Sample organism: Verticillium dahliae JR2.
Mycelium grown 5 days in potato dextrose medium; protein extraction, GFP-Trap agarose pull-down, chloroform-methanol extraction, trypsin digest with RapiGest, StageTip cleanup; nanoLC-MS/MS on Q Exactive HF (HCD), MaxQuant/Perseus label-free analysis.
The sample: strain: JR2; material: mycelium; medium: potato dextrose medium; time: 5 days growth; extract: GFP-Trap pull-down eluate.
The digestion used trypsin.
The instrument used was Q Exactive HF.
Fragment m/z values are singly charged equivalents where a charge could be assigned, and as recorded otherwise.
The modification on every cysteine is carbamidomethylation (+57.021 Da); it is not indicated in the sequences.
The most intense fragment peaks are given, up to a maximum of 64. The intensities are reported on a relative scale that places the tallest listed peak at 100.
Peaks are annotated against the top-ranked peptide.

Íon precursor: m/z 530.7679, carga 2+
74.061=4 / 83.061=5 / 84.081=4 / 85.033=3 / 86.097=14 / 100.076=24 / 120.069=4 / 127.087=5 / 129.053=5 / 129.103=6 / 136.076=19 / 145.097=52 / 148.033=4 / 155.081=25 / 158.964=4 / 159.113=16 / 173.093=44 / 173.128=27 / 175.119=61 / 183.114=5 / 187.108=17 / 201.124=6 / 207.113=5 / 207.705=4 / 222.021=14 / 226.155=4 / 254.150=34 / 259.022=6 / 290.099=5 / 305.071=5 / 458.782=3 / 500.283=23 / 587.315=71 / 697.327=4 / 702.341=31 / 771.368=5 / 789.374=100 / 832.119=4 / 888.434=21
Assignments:
789.37	y(7)
587.32	y(5)
175.12	y(1)
145.10	a(2)
173.09	b(2)
254.15	b(3)-H2O
702.34	y(6)
173.13	int(TV-CO)
155.08	b(2)-H2O
500.28	y(4)
888.43	y(8)
187.11	int(VS)
159.11	int(VS-CO)
86.10	Imm-L/I
201.12	int(TV)
183.11	int(TV-H2O)
290.10	int(SDS)
771.37	y(7)-H2O
74.06	Imm-T
Suggested sequence: ATVSDSPLDR
Probability correct: 99%
Elemental formula: C43H73N13O18; Calculated monoisotopic mass: 1059.5197 Da; Precursor mass error: +1.5 ppm; Intensity explained: 81%; Cleavages seen: 6 of 9; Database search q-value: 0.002; Neutral mass: 1059.521 Da; Cleavage: one end was not made by the enzyme; Residues whose order the peaks leave open: A1-T2, P7-D9